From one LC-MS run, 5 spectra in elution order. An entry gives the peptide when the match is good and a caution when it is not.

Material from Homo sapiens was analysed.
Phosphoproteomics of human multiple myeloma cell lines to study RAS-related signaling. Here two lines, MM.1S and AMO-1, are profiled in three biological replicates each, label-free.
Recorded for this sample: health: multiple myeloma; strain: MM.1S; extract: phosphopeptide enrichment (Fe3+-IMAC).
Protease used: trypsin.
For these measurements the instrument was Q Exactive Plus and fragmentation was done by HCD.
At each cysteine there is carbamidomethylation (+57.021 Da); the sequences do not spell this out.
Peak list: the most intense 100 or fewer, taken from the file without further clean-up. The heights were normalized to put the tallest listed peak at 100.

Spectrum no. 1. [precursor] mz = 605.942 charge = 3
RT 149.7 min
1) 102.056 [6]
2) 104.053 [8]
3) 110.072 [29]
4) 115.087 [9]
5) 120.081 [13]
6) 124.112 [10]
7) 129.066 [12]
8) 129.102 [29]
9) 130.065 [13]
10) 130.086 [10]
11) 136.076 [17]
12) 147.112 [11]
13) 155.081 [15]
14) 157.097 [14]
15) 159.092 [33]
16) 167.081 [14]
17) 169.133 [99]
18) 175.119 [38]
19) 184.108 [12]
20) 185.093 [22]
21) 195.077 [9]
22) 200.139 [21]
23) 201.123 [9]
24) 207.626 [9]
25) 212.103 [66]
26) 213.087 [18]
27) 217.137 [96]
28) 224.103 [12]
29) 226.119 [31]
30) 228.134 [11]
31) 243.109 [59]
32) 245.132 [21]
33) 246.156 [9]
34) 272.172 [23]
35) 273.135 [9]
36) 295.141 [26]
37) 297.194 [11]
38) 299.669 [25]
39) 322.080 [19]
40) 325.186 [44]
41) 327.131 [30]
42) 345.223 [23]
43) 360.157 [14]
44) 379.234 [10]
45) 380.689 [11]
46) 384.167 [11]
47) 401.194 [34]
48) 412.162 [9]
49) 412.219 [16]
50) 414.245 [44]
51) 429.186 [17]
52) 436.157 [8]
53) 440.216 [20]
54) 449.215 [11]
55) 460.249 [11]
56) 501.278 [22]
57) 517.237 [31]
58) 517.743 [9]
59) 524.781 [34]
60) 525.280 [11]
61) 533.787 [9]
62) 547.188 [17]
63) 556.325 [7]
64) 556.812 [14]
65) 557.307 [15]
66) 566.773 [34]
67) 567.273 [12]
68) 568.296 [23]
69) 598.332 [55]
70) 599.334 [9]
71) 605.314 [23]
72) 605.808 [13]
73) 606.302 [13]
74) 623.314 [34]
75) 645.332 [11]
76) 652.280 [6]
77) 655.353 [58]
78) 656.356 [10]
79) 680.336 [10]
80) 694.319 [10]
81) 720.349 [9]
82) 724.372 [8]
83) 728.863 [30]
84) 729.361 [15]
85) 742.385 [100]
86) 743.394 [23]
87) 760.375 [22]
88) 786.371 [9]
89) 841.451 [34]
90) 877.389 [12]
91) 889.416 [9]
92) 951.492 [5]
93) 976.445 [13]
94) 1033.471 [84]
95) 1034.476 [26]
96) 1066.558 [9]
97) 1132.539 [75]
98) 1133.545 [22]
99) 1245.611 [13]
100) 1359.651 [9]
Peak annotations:
y(1): 175.12
y(2): 246.16
y(4): 414.25
y(4)++: 207.63
y(5): 501.28
y(6): 598.33
y(6)++: 299.67
y(7): 655.35
y(8): 742.39
y(9): 841.45
y(11): 1066.56
y(11)++: 533.79
y(14)++: 694.32
b(2): 129.07
b(3): 243.11
b(4): 429.19
y(8)-H2O: 724.37
y(10)-H2O: 951.49
y(11)-H2O++: 524.78
y(12)-H3PO4++: 568.30
y(14)-H3PO4++: 645.33
b(4)-NH3: 412.16
b(7)-H3PO4: 652.28
b(9)-H3PO4: 877.39
a(4): 401.19
int(PGS[Phospho]): 322.08
int(PQV): 325.19
int(PQVS): 412.22
int(PGS[Phospho]PQ): 547.19
Imm-W: 159.09
y(11)-H2O++ isotope: 525.28
y(6) isotope: 599.33
y(7) isotope: 656.36
y(8) isotope: 743.39
Best match: AGNWPGS[Phospho]PQVSGPSPAAR
Estimated probability: 90%
Theoretical neutral mass: 1814.8101 Da
Source protein: Mediator of RNA polymerase II transcription subunit 14 (MED14, O60244)
Looks chimeric with: IMDPNIVGSEHYDVAR, 3+, precursor 605.96. Ions: b(2) 245.13, y(3) 345.22, b(3) 360.16, y(4) 460.25, y(5) 623.31, y(6) 760.38, y(7) 889.42, y(8) 976.45, y(9) 1033.47, y(10) 1132.54

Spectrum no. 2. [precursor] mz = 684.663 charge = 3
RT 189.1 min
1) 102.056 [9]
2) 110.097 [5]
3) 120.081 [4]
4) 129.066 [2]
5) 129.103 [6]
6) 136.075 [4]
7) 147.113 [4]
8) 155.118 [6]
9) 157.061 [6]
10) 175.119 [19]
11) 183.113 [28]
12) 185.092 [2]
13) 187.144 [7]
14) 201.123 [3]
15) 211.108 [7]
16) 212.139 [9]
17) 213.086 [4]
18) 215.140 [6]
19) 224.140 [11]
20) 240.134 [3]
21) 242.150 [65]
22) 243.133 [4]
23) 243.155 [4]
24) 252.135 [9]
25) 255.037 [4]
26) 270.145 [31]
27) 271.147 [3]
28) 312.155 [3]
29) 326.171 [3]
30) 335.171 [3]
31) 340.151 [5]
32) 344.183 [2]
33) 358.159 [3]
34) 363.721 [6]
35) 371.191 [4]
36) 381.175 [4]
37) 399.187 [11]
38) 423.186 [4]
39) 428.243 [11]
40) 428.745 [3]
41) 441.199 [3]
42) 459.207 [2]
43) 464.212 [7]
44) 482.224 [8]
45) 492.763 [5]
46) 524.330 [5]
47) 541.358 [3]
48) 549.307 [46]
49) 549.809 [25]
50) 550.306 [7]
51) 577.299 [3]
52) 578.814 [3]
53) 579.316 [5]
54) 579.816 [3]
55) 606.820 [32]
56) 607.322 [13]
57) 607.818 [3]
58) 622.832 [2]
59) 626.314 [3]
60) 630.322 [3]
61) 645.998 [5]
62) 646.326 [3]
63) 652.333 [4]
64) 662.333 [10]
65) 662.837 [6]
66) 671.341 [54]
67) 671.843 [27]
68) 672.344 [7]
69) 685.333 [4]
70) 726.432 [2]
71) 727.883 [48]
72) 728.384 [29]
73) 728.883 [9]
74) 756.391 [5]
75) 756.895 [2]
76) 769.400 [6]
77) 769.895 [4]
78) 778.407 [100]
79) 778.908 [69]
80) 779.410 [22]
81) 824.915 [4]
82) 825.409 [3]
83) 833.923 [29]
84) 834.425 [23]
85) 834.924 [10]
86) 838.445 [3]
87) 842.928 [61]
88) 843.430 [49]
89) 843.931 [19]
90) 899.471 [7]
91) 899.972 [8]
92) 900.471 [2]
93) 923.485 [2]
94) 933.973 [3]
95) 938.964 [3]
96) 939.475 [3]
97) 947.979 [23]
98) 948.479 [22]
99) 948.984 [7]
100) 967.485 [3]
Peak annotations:
y(1): 175.12
y(4): 541.36
y(6): 726.43
y(6)++: 363.72
y(7)++: 428.24
y(8)++: 492.76
y(9)++: 549.31
y(10)++: 606.82
y(11)++: 671.34
y(12)++: 727.88
y(13)++: 778.41
y(14)++: 842.93
y(15)++: 899.47
b(2): 255.04
y(4)-NH3: 524.33
y(7)-NH3: 838.45
y(11)-H2O++: 662.33
y(13)-H2O++: 769.40
y(14)-H2O++: 833.92
y(16)-H3PO4++: 933.97
b(2)-H3PO4: 157.06
b(3)-H3PO4: 270.15
b(4)-H3PO4: 399.19
int(TL-CO): 187.14
int(TL): 215.14
int(LE): 243.13
int(LET-H2O): 326.17
int(LED-H2O): 340.15
int(LET): 344.18
int(LED): 358.16
int(TLED): 459.21
Imm-E: 102.06
b(3)-H3PO4 isotope: 271.15
y(7)++ isotope: 428.75
y(9)++ isotope: 549.81
y(9)++ 2nd isotope: 550.31
y(10)++ isotope: 607.32
y(11)-H2O++ isotope: 662.84
y(11)++ isotope: 671.84
y(11)++ 2nd isotope: 672.34
y(12)++ isotope: 728.38
y(12)++ 2nd isotope: 728.88
y(13)-H2O++ isotope: 769.90
y(13)++ isotope: 778.91
y(13)++ 2nd isotope: 779.41
y(14)-H2O++ isotope: 834.43
y(14)-H2O++ 2nd isotope: 834.92
y(14)++ isotope: 843.43
y(14)++ 2nd isotope: 843.93
y(15)++ isotope: 899.97
y(15)++ 2nd isotope: 900.47
Best match: SS[Phospho]LETLEDIEENAPLRR
Estimated probability: 75%
Competing matches: S[Phospho]SLETLEDIEENAPLRR (prob. 20%)
Source protein: CDK5 and ABL1 enzyme substrate 1 (CABLES1, Q8TDN4)

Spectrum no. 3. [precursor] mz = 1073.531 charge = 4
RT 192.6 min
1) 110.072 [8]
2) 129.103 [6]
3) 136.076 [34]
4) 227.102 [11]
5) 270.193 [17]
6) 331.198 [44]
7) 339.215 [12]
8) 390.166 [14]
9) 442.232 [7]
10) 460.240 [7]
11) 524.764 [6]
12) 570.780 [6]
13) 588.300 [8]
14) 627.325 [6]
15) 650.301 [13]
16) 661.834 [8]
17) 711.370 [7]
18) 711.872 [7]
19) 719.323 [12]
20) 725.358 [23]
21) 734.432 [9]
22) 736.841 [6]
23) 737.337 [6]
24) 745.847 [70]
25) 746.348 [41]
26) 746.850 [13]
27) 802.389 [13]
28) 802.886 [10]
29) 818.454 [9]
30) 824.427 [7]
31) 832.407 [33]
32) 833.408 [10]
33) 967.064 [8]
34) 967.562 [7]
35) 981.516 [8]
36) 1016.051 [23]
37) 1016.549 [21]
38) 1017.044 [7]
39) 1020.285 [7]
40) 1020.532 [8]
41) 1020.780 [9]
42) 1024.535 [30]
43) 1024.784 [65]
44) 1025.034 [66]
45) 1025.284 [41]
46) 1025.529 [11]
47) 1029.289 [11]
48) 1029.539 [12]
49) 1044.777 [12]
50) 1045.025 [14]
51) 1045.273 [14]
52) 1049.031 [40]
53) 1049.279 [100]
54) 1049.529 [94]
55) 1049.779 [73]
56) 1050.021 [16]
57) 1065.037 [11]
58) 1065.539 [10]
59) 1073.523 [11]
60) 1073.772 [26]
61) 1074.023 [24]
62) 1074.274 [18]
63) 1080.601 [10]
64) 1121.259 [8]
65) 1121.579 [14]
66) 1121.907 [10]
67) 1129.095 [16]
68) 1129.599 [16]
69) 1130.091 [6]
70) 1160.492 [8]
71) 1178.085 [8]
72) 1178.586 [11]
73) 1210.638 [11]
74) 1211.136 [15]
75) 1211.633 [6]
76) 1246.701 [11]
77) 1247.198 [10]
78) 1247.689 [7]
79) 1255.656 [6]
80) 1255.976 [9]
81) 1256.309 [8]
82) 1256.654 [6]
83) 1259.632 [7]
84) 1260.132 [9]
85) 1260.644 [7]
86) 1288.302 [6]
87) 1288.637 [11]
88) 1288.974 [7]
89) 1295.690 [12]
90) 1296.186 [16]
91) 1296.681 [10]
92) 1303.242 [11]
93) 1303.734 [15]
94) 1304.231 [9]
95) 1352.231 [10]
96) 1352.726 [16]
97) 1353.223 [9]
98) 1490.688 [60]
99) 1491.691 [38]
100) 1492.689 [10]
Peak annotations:
y(3): 331.20
y(4): 460.24
y(5): 588.30
y(6): 725.36
y(7): 824.43
y(9)++: 524.76
y(13): 1490.69
y(13)++: 745.85
y(14)++: 802.39
b(2): 270.19
b(5): 650.30
b(19)++: 1065.04
b(21)++: 1178.09
y(1)-H2O: 129.10
y(4)-H2O: 442.23
y(13)-H2O++: 736.84
b(3)-H3PO4: 339.22
b(6)-H3PO4: 719.32
b(7)-H3PO4: 832.41
b(11)-H3PO4++: 570.78
b(12)-H3PO4++: 627.33
b(19)-H3PO4++: 1016.05
b(21)-H3PO4++: 1129.10
b(22)-H3PO4++: 1210.64
b(24)-H3PO4++: 1295.69
b(25)-H3PO4++: 1352.23
parent-H3PO4++++: 1049.03
parent++++: 1073.52
int(PE): 227.10
int(PEY): 390.17
Imm-H: 110.07
Imm-Y: 136.08
y(13)-H2O++ isotope: 737.34
y(13)++ isotope: 746.35
y(13)++ 2nd isotope: 746.85
y(14)++ isotope: 802.89
b(7)-H3PO4 isotope: 833.41
b(19)-H3PO4++ isotope: 1016.55
b(19)-H3PO4++ 2nd isotope: 1017.04
parent-H3PO4++++ isotope: 1049.28
parent-H3PO4++++ 2nd isotope: 1049.53
parent-H3PO4++++ 3rd isotope: 1049.78
b(19)++ isotope: 1065.54
parent++++ isotope: 1073.77
parent++++ 2nd isotope: 1074.02
parent++++ 3rd isotope: 1074.27
b(21)-H3PO4++ isotope: 1129.60
b(21)-H3PO4++ 2nd isotope: 1130.09
b(21)++ isotope: 1178.59
b(22)-H3PO4++ isotope: 1211.14
b(22)-H3PO4++ 2nd isotope: 1211.63
b(24)-H3PO4++ isotope: 1296.19
b(24)-H3PO4++ 2nd isotope: 1296.68
b(25)-H3PO4++ isotope: 1352.73
b(25)-H3PO4++ 2nd isotope: 1353.22
y(13) isotope: 1491.69
y(13) 2nd isotope: 1492.69
Best match: RLS[Phospho]NVS[Phospho]LPGPGLSVPRPLQPEYVALPSEESHVHQEPSK
Estimated probability: 99%
Theoretical neutral mass: 4290.0876 Da
Source protein: Serine/threonine-protein kinase D3 (PRKD3, O94806)

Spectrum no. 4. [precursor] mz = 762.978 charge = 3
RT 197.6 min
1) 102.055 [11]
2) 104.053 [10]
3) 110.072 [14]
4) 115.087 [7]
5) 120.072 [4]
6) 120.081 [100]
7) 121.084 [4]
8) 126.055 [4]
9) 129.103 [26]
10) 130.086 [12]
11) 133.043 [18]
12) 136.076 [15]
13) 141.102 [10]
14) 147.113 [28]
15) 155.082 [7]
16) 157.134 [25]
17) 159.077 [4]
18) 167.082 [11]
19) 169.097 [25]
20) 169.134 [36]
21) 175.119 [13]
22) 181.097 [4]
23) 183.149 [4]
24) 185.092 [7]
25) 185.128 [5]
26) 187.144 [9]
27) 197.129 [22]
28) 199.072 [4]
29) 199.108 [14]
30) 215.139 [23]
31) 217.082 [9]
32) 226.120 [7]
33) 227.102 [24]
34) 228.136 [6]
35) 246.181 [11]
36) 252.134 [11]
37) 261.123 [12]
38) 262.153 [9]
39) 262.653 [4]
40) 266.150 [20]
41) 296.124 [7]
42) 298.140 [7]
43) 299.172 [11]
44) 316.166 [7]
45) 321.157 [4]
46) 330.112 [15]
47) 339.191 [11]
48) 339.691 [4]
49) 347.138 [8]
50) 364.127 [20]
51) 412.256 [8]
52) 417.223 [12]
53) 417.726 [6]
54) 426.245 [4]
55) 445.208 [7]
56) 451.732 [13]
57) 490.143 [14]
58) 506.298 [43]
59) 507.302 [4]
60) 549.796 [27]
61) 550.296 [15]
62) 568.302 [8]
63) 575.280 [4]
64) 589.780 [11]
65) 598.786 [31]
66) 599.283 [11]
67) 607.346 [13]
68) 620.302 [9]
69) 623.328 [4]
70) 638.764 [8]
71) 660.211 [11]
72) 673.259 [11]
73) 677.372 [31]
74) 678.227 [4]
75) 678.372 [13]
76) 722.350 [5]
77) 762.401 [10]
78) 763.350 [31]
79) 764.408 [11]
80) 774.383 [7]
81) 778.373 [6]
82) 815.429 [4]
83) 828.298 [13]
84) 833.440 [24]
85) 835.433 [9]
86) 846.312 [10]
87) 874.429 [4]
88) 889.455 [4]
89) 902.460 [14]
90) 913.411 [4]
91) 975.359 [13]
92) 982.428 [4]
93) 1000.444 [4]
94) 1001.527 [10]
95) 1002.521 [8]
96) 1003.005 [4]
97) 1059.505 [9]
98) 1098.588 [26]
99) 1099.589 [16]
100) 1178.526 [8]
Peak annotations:
y(1): 147.11
y(2): 246.18
y(4): 506.30
y(5): 607.35
y(7): 833.44
y(7)++: 417.22
y(8): 1000.44
y(10)++: 598.79
b(2): 217.08
y(1)-H2O: 129.10
y(1)-NH3: 130.09
y(7)-H2O: 815.43
y(8)-H3PO4: 902.46
y(8)-H2O: 982.43
y(8)-H3PO4++: 451.73
y(9)-H3PO4: 1001.53
y(10)-H3PO4: 1098.59
y(10)-H3PO4++: 549.80
y(10)-H2O++: 589.78
y(11)-H3PO4++: 623.33
b(2)-H2O: 199.07
b(3)-H2O: 330.11
b(4)-H2O: 490.14
b(6)-H3PO4: 678.23
b(8)-H3PO4: 846.31
a(1): 102.06
int(PA-CO): 141.10
int(PA): 169.10
int(PV-CO): 169.13
int(TP-H2O): 181.10
int(PV): 197.13
int(TP): 199.11
int(PE): 227.10
int(PY): 261.12
int(PAF): 316.17
int(PVS[Phospho]): 364.13
Imm-M: 104.05
Imm-F: 120.08
Imm-C(cam): 133.04
Imm-Y: 136.08
Imm-F isotope: 121.08
y(7)++ isotope: 417.73
y(4) isotope: 507.30
y(10)-H3PO4++ isotope: 550.30
y(10)++ isotope: 599.28
y(9)-H3PO4 isotope: 1002.52
y(10)-H3PO4 isotope: 1099.59
Best match: ESMCST[Phospho]PAFPVS[Phospho]PETPYVK
Estimated probability: 75%
Competing matches: ESMCS[Phospho]TPAFPVS[Phospho]PETPYVK (prob. 20%)
Source protein: Tensin-3 (TNS3, Q68CZ2)

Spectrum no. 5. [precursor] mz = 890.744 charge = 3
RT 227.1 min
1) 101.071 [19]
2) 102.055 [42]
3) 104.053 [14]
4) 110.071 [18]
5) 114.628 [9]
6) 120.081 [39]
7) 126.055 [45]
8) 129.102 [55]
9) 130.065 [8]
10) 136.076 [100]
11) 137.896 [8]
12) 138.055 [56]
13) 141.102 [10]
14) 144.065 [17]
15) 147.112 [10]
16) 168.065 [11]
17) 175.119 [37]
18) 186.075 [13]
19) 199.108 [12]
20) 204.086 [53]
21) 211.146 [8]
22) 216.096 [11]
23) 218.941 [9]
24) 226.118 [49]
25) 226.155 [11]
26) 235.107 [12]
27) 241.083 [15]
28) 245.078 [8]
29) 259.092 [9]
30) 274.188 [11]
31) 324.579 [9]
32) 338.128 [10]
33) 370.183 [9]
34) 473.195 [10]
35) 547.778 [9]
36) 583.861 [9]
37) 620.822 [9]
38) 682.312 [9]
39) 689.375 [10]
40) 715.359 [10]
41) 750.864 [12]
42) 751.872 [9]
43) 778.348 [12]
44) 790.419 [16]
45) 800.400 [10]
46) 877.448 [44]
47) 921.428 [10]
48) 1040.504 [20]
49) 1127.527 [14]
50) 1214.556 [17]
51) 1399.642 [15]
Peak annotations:
y(1): 175.12
y(2): 274.19
y(5): 689.38
y(6): 790.42
y(7): 877.45
y(8): 1040.50
y(9): 1127.53
y(10): 1214.56
y(12): 1399.64
b(2): 226.16
b(7): 778.35
Imm-Q: 101.07
Imm-M: 104.05
Imm-Y: 136.08
Best match: KPS[Phospho]VSAQMQAYGQSSYSTQTWVR
Estimated probability: 50%
Competing matches: KPSVS[Phospho]AQMQAYGQSSYSTQTWVR (prob. 45%)
Source protein: Tensin-3 (TNS3, Q68CZ2)